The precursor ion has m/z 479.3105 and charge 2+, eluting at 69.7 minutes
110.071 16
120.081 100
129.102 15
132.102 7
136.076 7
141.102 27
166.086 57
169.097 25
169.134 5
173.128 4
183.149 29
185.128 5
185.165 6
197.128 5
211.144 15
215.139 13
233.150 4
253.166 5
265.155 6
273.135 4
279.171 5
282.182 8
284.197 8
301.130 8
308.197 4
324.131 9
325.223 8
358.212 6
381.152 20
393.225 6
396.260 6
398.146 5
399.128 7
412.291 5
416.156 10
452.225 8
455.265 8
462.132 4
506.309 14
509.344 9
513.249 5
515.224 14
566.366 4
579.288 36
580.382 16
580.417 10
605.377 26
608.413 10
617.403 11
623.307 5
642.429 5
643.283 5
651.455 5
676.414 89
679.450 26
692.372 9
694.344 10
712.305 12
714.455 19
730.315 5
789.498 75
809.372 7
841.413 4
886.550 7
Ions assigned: 166.086 y1 | 279.171 y2 | 169.097 b2 | 396.260 b4 | 509.344 b5 | 580.382 b6 | 679.450 b7 | 282.182 b6-NH3++ | 141.102 a2 | 651.455 a7 | 284.197 int IAV | 325.223 int PVK | 412.291 int VKIA | 608.413 int PVKIAV | 120.081 imm(F)
Peptide call: APVKIAVIF (secure)
Modified residues: none
Chemical formula: C48H80N10O10
Theoretical neutral mass: 956.6059 Da
Explained intensity: 34%
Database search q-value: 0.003
Species: Homo sapiens
Precursor neutral mass: 956.606 Da

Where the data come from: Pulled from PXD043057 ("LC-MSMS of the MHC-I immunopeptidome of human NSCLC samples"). Sample origin: Homo sapiens. The sample: material: lung tumor tissue; clinical group: non-small cell lung carcinoma; extract: MHC class I immunoprecipitation (W6/32), eluted peptides. Was there a digestion step? No, the peptides were measured without protease treatment. What were the spectra measured on? orbitrap.